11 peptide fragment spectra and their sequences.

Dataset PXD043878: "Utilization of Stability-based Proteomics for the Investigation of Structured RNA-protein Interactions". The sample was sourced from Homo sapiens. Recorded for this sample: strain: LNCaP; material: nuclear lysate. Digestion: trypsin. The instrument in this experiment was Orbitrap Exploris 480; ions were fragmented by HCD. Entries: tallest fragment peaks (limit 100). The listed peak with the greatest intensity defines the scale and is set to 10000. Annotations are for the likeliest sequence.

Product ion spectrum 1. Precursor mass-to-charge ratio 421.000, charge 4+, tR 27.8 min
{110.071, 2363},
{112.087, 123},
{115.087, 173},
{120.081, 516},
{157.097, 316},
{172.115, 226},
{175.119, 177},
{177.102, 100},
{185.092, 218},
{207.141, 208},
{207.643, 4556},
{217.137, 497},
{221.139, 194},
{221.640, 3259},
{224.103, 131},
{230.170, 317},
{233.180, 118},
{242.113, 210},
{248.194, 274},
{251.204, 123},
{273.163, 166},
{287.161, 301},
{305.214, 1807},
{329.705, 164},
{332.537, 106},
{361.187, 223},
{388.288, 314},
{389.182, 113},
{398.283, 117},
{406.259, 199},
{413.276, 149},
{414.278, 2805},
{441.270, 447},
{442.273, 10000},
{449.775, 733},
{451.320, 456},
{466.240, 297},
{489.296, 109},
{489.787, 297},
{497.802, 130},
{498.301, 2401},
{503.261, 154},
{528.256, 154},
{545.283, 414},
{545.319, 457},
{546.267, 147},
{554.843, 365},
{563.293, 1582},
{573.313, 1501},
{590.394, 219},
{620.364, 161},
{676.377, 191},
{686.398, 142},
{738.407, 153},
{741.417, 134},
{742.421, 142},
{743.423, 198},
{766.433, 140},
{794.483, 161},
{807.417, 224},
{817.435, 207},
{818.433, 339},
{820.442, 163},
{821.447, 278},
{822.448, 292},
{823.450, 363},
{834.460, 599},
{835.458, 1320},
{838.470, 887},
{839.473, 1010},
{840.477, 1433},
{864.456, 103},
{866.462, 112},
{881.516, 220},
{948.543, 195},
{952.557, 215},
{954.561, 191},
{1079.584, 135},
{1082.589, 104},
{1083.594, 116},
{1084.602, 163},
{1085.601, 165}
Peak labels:
- 451.320: y1
- 406.259: y4 2+
- 449.775: y5 2+
- 498.301: y6 2+
- 332.537: y6 3+
- 554.843: y7 2+
- 620.364: y8 2+
- 442.273: b1
- 221.640: b1 2+
- 573.313: b2
- 287.161: b2 2+
- 686.398: b3
- 590.394: y2-NH3
- 794.483: y4-NH3
- 881.516: y5-NH3
- 489.296: y6-H2O 2+
- 489.787: y6-NH3 2+
- 414.278: a1
- 545.319: a2
- 157.097: PS-CO internal
- 185.092: PS internal
- 224.103: PSG-H2O internal
- 242.113: PSG internal
- 389.182: PSGF internal
- 545.283: PSGFR internal
- 110.071: H immonium
- 112.087: R-NH3 immonium
- 120.081: F immonium
- 305.214: whole tag
What it could be:
- [+304.2071]-HMLPSGFRK[+304.2071] - 0.99
Neutral mass: 1679.971 Da

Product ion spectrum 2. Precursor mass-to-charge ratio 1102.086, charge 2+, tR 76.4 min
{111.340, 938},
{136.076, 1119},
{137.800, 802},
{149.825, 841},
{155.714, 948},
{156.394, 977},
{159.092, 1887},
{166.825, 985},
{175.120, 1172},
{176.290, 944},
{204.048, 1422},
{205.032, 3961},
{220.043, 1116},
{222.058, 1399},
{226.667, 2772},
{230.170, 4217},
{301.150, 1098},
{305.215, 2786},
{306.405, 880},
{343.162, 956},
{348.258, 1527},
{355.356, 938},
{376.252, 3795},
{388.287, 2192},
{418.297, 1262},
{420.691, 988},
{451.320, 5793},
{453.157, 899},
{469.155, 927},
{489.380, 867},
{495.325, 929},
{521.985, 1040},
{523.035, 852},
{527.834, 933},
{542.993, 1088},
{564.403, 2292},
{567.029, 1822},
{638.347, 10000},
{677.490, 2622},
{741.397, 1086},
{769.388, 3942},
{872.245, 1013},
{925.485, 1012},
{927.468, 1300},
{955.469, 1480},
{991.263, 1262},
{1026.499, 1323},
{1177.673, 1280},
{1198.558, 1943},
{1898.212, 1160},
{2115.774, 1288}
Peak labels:
- 451.320: y1
- 564.403: y2
- 677.490: y3
- 1177.673: y8
- 376.252: b1
- 638.347: b3
- 769.388: b4
- 955.469: b5
- 1026.499: b6
- 1198.558: b8
- 348.258: a1
- 495.325: a2
- 741.397: a4
- 927.468: a5
- 343.162: NDL internal
- 159.092: W immonium
- 305.215: whole tag
What it could be:
- [+304.2071]-AFDMWAGDVNDLLK[+304.2071] - 0.99
Neutral mass: 2202.157 Da

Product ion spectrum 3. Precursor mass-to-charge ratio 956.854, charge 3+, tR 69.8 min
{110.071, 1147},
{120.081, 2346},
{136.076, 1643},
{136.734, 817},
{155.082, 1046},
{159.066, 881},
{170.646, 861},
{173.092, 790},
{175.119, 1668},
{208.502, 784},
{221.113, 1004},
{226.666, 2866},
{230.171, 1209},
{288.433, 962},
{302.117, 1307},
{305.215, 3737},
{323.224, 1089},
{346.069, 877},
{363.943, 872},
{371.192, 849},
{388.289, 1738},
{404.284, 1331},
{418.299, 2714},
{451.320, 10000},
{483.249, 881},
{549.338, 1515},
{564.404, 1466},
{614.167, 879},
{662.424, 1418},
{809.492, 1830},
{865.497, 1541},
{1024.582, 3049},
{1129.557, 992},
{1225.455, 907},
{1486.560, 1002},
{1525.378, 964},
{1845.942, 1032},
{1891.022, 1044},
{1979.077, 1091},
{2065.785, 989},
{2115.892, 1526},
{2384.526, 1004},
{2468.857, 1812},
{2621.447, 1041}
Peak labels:
- 451.320: y1
- 564.404: y2
- 865.497: y5
- 418.299: b1
- 549.338: b2
- 662.424: b3
- 809.492: b4
- 1024.582: b7
- 302.117: PGM[+15.9949] internal
- 371.192: VVGD internal
- 120.081: F immonium
- 305.215: whole tag
What it could be:
- [+304.2071]-IMLFTGGPPTQGPGM[+15.9949]VVGDELK[+304.2071] - 0.90
Neutral mass: 2867.540 Da

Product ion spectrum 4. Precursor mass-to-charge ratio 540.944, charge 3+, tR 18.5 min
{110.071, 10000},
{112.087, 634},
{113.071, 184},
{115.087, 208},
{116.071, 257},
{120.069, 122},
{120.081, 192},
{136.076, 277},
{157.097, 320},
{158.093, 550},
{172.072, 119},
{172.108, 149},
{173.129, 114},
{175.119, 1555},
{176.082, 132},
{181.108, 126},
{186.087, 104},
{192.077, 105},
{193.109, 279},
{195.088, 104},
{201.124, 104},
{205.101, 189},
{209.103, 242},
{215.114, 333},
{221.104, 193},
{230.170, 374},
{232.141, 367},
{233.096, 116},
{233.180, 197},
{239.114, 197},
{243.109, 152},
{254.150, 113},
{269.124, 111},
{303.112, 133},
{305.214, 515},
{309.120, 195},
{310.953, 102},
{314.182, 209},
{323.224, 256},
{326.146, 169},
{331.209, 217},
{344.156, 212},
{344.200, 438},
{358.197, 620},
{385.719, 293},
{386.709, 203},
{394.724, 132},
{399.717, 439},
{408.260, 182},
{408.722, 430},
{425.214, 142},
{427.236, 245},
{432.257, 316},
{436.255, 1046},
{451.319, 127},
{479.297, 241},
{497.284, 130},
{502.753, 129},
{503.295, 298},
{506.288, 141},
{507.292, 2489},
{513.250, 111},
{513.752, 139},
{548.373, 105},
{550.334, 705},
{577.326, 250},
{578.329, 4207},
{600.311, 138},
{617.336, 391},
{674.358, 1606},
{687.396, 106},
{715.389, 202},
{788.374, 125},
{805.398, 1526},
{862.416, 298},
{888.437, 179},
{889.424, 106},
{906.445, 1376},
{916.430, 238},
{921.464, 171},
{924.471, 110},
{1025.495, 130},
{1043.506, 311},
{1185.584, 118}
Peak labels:
- 175.119: y1
- 232.141: y2
- 331.209: y3
- 432.257: y4
- 503.295: y5
- 617.336: y6
- 674.358: y7
- 805.398: y8
- 906.445: y9
- 1043.506: y10
- 1185.584: y12
- 436.255: b1
- 507.292: b2
- 578.329: b3
- 715.389: b4
- 358.197: b4 2+
- 408.722: b5 2+
- 502.753: b7 2+
- 158.093: y1-NH3
- 215.114: y2-NH3
- 314.182: y3-NH3
- 600.311: y6-NH3
- 788.374: y8-NH3
- 888.437: y9-H2O
- 889.424: y9-NH3
- 1025.495: y10-H2O
- 513.250: y10-H2O 2+
- 399.717: b5-H2O 2+
- 408.260: a1
- 479.297: a2
- 550.334: a3
- 687.396: a4
- 157.097: VG internal
- 172.072: GN internal
- 173.129: TV-CO internal
- 181.108: AH-CO internal
- 186.087: NA internal
- 201.124: TV internal
- 205.101: TM-CO internal
- 209.103: AH internal
- 221.104: HT-H2O internal
- 233.096: TM internal
- 239.114: HT internal
- 243.109: GNA internal
- 303.112: MGN internal
- 344.156: GNAT internal
- 110.071: H immonium
- 112.087: R-NH3 immonium
- 305.214: whole tag
- 513.752: y10-H2O 2+ 13C
What it could be:
- [+304.2071]-MAAHTMGNATVGR - 0.99
Neutral mass: 1619.810 Da

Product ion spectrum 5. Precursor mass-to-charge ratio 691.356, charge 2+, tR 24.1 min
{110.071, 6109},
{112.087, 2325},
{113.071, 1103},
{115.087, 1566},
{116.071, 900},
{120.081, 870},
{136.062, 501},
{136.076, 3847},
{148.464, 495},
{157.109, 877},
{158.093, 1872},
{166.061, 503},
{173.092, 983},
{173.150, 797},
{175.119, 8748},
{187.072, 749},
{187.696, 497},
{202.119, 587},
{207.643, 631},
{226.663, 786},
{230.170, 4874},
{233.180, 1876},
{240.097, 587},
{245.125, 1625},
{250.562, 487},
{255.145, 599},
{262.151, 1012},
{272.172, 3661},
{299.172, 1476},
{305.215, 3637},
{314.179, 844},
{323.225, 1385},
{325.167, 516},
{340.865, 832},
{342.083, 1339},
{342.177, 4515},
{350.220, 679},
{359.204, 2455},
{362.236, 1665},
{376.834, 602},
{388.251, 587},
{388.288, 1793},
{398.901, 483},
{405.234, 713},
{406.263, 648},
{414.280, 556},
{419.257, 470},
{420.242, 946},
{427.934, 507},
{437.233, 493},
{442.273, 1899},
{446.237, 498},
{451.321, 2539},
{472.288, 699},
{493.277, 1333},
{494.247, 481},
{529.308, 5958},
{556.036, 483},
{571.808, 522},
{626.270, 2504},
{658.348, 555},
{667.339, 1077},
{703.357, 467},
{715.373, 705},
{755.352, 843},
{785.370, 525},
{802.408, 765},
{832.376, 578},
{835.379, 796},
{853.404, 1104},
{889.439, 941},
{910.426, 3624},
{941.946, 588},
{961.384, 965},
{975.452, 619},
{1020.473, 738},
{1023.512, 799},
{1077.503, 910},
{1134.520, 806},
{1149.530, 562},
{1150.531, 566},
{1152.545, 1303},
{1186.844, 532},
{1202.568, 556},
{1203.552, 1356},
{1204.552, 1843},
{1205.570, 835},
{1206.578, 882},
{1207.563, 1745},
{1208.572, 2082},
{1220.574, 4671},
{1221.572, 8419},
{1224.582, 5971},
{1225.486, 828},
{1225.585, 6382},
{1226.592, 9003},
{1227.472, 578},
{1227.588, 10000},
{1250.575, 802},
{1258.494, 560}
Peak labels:
- 175.119: y1
- 262.151: y2
- 359.204: y3
- 472.288: y4
- 529.308: y5
- 658.348: y6
- 715.373: y7
- 802.408: y8
- 889.439: y9
- 1020.473: y10
- 362.236: b1
- 493.277: b2
- 667.339: b4
- 853.404: b6
- 910.426: b7
- 1023.512: b8
- 157.109: y1-H2O
- 158.093: y1-NH3
- 245.125: y2-NH3
- 342.177: y3-NH3
- 112.087: R-NH3 immonium
- 305.215: whole tag
What it could be:
- [+304.2071]-GMSSGEGLPSR - 0.99
Neutral mass: 1380.697 Da

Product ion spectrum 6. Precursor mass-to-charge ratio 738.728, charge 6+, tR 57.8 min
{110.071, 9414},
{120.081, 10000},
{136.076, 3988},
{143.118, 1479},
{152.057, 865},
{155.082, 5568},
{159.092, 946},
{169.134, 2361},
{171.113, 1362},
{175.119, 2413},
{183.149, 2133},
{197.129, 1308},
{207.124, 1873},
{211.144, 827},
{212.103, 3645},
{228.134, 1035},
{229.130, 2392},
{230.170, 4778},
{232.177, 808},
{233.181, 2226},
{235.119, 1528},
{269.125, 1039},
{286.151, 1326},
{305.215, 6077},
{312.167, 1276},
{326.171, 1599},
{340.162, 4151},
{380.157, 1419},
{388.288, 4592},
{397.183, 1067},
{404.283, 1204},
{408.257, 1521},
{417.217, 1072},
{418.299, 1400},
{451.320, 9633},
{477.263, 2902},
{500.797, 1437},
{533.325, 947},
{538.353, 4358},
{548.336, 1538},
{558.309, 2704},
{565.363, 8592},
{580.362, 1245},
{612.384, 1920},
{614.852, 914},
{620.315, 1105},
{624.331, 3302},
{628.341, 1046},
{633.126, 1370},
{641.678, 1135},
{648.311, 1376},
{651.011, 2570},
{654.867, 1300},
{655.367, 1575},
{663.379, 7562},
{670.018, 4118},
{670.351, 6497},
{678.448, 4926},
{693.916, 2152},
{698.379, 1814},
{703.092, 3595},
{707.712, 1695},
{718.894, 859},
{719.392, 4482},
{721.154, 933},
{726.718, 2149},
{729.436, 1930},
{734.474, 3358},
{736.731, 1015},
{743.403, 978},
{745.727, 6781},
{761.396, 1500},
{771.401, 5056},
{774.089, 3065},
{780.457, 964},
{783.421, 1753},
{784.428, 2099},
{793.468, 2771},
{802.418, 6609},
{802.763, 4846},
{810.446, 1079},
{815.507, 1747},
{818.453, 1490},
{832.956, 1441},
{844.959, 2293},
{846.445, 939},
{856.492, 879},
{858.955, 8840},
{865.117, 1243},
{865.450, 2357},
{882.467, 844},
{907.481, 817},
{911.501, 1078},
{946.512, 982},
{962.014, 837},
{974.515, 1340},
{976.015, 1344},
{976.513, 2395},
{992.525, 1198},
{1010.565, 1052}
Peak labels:
- 451.320: y1
- 565.363: y2
- 678.448: y3
- 815.507: y4
- 408.257: y4 2+
- 500.797: y6 2+
- 558.309: y7 2+
- 614.852: y8 2+
- 663.379: y9 2+
- 784.428: y12 2+
- 832.956: y13 2+
- 946.512: y16 2+
- 477.263: b2
- 624.331: b3
- 771.401: b4
- 802.418: b11 2+
- 858.955: b12 2+
- 907.481: b13 2+
- 976.015: b14 2+
- 651.011: b14 3+
- 670.018: b15 3+
- 707.712: b16 3+
- 726.718: b17 3+
- 745.727: b18 3+
- 783.421: b19 3+
- 865.117: b22 3+
- 548.336: y2-NH3
- 654.867: y9-NH3 2+
- 718.894: y10-NH3 2+
- 743.403: a4
- 143.118: GL-CO internal
- 155.082: GP internal
- 171.113: GL internal
- 183.149: LP-CO internal
- 207.124: PH-CO internal
- 211.144: LP internal
- 212.103: GPG internal
- 228.134: LN internal
- 235.119: PH internal
- 269.125: GPGG internal
- 286.151: ER internal
- 326.171: PID internal
- 340.162: PGGQ internal
- 648.311: PIDANH internal
- 110.071: H immonium
- 120.081: F immonium
- 305.215: whole tag
- 655.367: y9-NH3 2+ 13C
- 670.351: b15 3+ 13C
- 865.450: b22 3+ 13C
- 976.513: b14 2+ 13C
What it could be:
- [+304.2071]-GDFFPPERPQQLPHGLGGIGMGLGPGGQPIDANHLNK[+304.2071] - 0.99
Neutral mass: 4426.324 Da

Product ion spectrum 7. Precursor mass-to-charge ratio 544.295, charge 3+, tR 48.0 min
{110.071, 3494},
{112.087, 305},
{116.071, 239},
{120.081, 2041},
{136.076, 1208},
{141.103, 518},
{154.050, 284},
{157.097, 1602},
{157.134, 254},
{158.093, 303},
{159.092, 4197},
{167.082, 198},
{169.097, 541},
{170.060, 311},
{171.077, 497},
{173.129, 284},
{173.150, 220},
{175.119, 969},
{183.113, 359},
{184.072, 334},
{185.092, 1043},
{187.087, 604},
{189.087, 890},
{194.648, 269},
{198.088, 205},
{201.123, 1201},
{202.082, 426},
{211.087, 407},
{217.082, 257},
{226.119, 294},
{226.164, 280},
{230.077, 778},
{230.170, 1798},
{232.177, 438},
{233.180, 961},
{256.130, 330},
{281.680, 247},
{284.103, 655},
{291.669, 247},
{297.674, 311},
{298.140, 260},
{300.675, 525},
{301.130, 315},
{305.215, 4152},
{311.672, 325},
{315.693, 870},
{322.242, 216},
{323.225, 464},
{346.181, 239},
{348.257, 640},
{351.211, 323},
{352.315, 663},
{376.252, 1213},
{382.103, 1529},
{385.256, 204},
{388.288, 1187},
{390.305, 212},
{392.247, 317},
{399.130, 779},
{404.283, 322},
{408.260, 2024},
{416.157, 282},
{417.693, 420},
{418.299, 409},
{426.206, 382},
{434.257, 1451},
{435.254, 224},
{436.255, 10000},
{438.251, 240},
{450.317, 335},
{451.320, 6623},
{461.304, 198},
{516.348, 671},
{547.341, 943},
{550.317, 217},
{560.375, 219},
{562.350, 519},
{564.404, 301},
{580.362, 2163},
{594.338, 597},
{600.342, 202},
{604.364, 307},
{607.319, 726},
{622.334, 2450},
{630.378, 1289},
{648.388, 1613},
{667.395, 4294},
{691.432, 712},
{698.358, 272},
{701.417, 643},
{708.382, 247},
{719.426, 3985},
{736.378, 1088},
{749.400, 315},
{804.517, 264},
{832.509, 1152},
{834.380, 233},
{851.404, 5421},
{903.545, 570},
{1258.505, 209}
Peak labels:
- 451.320: y1
- 226.164: y1 2+
- 580.362: y2
- 667.395: y3
- 436.255: b1
- 622.334: b2
- 736.378: b3
- 851.404: b4
- 562.350: y2-H2O
- 281.680: y2-H2O 2+
- 834.380: b4-NH3
- 408.260: a1
- 594.338: a2
- 708.382: a3
- 173.129: LS-CO internal
- 183.113: LS-H2O internal
- 189.087: SE-CO internal
- 201.123: LS internal
- 202.082: ND-CO internal
- 217.082: SE internal
- 230.077: ND internal
- 301.130: WN internal
- 416.157: WND internal
- 159.092: W immonium
- 305.215: whole tag
What it could be:
- [+304.2071]-MWNDLSEK[+304.2071] - 0.99
Neutral mass: 1629.863 Da

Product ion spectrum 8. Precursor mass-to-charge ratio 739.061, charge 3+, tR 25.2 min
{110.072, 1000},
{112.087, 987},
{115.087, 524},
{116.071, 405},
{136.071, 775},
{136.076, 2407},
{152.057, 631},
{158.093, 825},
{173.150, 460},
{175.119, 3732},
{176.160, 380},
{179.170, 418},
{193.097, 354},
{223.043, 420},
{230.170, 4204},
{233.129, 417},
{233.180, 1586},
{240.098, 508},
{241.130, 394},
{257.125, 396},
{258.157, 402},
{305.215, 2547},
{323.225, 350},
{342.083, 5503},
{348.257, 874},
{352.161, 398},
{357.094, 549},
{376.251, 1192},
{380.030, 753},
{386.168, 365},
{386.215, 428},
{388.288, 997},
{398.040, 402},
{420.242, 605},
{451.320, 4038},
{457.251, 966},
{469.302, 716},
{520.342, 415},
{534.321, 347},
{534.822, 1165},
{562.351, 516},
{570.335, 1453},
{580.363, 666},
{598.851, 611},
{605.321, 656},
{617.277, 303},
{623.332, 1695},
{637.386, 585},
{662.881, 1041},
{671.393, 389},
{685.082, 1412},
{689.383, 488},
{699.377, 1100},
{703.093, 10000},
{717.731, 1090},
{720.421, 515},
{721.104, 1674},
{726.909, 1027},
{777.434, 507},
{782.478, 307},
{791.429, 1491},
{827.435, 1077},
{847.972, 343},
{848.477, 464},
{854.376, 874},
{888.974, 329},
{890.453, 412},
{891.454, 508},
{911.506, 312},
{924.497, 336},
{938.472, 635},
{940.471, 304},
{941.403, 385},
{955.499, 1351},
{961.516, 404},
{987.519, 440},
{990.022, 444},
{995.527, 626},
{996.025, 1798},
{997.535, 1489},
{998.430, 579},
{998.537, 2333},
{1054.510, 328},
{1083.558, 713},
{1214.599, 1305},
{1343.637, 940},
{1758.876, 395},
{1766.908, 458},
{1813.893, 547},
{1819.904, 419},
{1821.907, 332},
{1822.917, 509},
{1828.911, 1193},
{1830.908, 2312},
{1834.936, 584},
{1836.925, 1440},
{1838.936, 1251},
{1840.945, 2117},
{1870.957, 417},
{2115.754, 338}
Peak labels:
- 175.119: y1
- 376.251: b1
- 469.302: b3 2+
- 534.822: b4 2+
- 598.851: b5 2+
- 662.881: b6 2+
- 726.909: b7 2+
- 791.429: b8 2+
- 847.972: b9 2+
- 158.093: y1-NH3
- 258.157: y2-CH4SO
- 386.215: y3-CH4SO
- 457.251: y4-CH4SO
- 570.335: y5-CH4SO
- 699.377: y6-CH4SO
- 827.435: y7-CH4SO
- 955.499: y8-CH4SO
- 1083.558: y9-CH4SO
- 1214.599: y10-CH4SO
- 1343.637: y11-CH4SO
- 1822.917: y12-NH3
- 348.257: a1
- 717.731: p-CH4SO 3+
- 112.087: R-NH3 immonium
- 305.215: whole tag
- 848.477: b9 2+ 13C
What it could be:
- [+304.2071]-AK[+304.2071]EMQQQELAQM[+15.9949]R - 0.90
Neutral mass: 2214.161 Da

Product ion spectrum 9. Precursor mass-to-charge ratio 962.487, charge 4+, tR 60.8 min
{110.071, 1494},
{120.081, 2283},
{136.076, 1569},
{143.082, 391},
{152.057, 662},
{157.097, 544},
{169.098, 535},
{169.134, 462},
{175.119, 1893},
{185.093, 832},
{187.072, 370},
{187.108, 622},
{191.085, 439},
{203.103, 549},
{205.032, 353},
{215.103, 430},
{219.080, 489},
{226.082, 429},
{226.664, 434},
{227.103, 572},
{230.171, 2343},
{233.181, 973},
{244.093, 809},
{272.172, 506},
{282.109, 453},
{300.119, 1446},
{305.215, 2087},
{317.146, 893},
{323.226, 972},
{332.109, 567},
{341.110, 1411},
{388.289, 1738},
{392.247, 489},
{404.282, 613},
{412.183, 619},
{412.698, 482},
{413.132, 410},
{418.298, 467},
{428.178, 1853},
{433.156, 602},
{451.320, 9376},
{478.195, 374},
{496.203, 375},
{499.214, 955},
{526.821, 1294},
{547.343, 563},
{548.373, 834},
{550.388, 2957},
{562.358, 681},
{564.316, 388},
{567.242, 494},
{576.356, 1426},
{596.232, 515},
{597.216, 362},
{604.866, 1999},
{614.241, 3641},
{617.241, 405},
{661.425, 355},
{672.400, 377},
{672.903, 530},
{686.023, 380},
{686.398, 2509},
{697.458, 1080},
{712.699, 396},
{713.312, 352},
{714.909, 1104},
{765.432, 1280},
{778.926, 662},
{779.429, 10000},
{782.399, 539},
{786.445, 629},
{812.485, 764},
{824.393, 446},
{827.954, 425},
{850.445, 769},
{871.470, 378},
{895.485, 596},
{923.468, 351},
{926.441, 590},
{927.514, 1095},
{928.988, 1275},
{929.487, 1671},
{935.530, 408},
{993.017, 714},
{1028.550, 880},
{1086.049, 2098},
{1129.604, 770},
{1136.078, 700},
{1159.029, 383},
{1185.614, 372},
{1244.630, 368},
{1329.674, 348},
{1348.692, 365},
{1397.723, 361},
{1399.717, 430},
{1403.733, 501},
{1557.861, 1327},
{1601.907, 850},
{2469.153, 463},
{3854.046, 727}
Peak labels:
- 451.320: y1
- 550.388: y2
- 697.458: y3
- 812.485: y4
- 927.514: y5
- 1028.550: y6
- 1129.604: y7
- 392.247: b1
- 526.821: b5 2+
- 576.356: b6 2+
- 604.866: b7 2+
- 686.398: b8 2+
- 714.909: b9 2+
- 1557.861: b10
- 779.429: b10 2+
- 827.954: b11 2+
- 871.470: b12 2+
- 928.988: b13 2+
- 993.017: b14 2+
- 1086.049: b16 2+
- 1329.674: y9-H2O
- 157.097: VG internal
- 185.093: PS internal
- 187.072: GE internal
- 187.108: DV-CO internal
- 191.085: MS-CO internal
- 203.103: TT internal
- 215.103: DV internal
- 219.080: MS internal
- 227.103: EP internal
- 244.093: DQ internal
- 282.109: PSD-H2O internal
- 300.119: PSD internal
- 332.109: TDD internal
- 428.178: PSDQ internal
- 433.156: TTDD internal
- 499.214: PSDQA internal
- 614.241: PSDQAD internal
- 120.081: F immonium
- 136.076: Y immonium
- 305.215: whole tag
- 929.487: b13 2+ 13C
What it could be:
- [+304.2071]-SK[+304.2071]GGNVGYGEPSDQADVVMSMTTDDFVK[+304.2071] - 0.99
Neutral mass: 3845.919 Da

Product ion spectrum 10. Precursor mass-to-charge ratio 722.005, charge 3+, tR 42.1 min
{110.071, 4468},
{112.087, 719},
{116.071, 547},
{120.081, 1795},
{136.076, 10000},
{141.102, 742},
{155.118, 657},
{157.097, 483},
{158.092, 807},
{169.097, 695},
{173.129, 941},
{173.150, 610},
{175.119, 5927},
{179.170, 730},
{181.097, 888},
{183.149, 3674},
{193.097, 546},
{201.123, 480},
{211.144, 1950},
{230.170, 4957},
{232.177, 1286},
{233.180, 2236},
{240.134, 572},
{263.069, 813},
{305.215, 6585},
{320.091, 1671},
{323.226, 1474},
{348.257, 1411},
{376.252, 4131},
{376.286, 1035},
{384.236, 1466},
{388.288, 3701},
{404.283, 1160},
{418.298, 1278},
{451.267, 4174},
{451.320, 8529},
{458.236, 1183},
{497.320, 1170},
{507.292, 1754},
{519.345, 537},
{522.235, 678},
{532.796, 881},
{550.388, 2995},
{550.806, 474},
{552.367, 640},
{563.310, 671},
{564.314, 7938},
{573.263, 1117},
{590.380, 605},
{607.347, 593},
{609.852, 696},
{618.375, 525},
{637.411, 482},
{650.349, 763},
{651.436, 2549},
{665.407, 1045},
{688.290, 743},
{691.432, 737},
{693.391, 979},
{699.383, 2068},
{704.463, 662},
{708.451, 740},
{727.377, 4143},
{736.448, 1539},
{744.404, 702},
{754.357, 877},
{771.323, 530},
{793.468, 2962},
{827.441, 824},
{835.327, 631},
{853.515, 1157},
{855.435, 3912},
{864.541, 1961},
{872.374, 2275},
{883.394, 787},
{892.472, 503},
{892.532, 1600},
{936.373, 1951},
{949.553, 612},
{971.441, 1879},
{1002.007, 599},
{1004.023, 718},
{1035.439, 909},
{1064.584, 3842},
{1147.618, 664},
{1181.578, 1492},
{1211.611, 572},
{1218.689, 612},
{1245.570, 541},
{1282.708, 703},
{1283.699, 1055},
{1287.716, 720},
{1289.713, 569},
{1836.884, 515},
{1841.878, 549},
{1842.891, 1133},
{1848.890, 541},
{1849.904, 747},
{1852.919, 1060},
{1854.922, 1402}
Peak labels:
- 175.119: y1
- 522.235: y4
- 376.252: b1
- 507.292: b2
- 564.314: b3
- 727.377: b4
- 855.435: b5
- 158.092: y1-NH3
- 458.236: y4-CH4SO
- 573.263: y5-CH4SO
- 688.290: y6-CH4SO
- 835.327: y7-CH4SO
- 936.373: y8-CH4SO
- 1035.439: y9-CH4SO
- 1147.618: b8-NH3
- 348.257: a1
- 699.383: a4
- 827.441: a5
- 112.087: R-NH3 immonium
- 136.076: Y immonium
- 305.215: whole tag
What it could be:
- [+304.2071]-AMGYQPLVTM[+15.9949]DDAM[+15.9949]ER - 0.90
Neutral mass: 2162.993 Da

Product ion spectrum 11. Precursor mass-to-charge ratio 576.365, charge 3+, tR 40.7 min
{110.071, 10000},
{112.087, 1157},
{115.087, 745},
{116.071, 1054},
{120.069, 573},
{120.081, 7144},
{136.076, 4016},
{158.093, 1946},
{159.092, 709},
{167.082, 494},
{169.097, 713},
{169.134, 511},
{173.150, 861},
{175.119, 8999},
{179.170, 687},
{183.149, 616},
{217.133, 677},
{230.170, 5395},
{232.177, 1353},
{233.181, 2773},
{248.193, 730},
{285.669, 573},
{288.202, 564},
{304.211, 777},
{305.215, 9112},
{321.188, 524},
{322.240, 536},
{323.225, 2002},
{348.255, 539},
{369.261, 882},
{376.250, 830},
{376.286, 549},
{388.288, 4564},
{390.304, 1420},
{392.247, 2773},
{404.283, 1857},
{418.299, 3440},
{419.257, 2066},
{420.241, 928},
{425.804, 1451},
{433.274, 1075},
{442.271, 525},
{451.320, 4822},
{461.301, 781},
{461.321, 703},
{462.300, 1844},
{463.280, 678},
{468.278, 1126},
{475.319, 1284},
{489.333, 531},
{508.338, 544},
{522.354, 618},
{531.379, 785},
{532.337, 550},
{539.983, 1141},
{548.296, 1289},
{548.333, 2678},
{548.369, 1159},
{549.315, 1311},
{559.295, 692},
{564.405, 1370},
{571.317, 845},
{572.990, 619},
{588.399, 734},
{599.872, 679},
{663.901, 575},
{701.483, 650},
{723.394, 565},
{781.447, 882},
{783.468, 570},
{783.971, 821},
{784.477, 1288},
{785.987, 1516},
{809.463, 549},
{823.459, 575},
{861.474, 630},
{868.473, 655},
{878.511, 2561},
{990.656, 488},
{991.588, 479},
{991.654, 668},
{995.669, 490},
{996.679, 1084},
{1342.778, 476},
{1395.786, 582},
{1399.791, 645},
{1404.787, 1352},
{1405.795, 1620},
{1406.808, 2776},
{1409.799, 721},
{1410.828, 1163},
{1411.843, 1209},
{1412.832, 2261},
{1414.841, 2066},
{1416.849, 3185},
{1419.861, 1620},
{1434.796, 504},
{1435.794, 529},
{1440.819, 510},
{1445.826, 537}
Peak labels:
- 175.119: y1
- 288.202: y2
- 418.299: b1
- 489.333: b2
- 461.321: b3 2+
- 599.872: b5 2+
- 663.901: b6 2+
- 158.093: y1-NH3
- 390.304: a1
- 112.087: R-NH3 immonium
- 136.076: Y immonium
- 305.215: whole tag
What it could be:
- [+304.2071]-LAK[+304.2071]YNQLLR - 0.99
Neutral mass: 1726.073 Da